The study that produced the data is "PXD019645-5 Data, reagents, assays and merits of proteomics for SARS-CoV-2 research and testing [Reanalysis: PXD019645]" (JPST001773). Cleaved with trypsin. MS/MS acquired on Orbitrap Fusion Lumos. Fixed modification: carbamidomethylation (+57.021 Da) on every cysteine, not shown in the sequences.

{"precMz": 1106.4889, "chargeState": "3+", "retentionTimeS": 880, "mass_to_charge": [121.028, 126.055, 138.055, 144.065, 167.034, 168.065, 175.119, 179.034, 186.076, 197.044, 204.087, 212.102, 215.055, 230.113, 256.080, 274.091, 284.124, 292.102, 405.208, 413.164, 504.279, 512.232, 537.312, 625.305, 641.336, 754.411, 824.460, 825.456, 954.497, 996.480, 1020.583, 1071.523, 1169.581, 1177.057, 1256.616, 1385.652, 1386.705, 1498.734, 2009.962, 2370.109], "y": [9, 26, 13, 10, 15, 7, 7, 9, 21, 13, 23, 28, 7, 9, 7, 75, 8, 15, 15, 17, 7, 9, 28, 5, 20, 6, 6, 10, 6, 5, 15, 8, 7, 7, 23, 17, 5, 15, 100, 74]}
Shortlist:
- GTAMPGEEVLESSQEALHVTER and O-linked sugar of composition HexNAc1Hex1NeuAc2 (+947.323 Da), position not fixed by the fragments	90%
Precursor neutral mass: 3316.445 Da
Peaks accounted for:
y1: 175.119
y3: 405.208
y4: 504.279
y5: 641.336
y6: 754.411
y7: 825.456
y8: 954.497
y10: 1169.581
y11: 1256.616
y12: 1385.652
y13: 1498.734
y18: 2009.962
b3: 230.113
y18-18^2: 996.480
b3-18: 212.102
HexNAc fragment: 138.055
HexNAc fragment: 144.065
HexNAc-2H2O: 168.065
HexNAc-H2O: 186.076
HexNAc: 204.087
NeuAc-H2O: 274.091
NeuAc: 292.102
Y0: 2370.109
internal PGE: 284.124
internal PGEE: 413.164
internal PGEEV: 512.232